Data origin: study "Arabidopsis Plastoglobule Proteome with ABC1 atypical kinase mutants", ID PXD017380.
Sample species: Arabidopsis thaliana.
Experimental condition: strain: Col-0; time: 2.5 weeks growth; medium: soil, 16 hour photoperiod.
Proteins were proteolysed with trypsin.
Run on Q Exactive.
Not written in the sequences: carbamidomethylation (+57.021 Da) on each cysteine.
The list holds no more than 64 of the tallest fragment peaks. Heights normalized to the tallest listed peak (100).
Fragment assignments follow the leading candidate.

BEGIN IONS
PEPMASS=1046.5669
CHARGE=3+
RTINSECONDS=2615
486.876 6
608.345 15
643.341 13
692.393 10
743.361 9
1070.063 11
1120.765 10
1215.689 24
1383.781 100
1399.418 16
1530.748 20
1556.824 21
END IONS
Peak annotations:
mz,ion
1215.69,y11
608.35,y11++
1383.78,y13
692.39,y13++
643.34,b6
1556.82,b14
Suggested sequence: AEISELITQLESKNPTPAPNEALFLLNGK
P(correct): 60%
Precursor neutral mass: 3136.679 Da